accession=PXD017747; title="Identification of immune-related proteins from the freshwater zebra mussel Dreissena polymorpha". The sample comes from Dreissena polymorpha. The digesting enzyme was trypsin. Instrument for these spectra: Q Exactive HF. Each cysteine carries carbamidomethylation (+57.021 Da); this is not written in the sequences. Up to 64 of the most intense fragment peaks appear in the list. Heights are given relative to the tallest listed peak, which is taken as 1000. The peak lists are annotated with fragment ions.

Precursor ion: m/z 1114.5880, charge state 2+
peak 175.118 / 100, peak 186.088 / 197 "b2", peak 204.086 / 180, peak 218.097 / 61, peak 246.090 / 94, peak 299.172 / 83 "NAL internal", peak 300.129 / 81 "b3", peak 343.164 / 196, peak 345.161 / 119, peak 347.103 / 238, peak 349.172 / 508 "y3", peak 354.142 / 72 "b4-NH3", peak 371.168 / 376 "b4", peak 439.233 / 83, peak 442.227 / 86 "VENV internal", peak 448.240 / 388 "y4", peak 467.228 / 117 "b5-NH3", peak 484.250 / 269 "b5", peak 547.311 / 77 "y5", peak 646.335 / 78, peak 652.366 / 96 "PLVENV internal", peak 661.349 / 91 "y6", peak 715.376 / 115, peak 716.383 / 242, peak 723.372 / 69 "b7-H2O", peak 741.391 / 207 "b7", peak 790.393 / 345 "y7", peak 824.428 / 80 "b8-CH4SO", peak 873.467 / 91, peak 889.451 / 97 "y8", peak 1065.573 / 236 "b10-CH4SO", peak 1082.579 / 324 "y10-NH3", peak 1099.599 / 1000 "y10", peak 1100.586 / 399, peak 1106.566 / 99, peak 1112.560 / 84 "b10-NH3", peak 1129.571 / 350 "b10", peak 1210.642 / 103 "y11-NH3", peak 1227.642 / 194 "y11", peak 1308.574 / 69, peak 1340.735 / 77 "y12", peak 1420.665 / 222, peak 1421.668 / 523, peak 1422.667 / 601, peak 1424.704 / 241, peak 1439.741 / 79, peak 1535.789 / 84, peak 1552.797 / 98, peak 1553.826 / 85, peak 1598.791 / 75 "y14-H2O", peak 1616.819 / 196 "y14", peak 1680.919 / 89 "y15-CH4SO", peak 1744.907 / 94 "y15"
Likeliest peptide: GQNALKEM[Oxidation]LQPLVENVVSDK
ID confidence: 99%
Formula: C95H162N26O33S
Calculated monoisotopic mass: 2227.1518 Da
Share of listed intensity explained: 60%
Precursor neutral mass: 2227.161 Da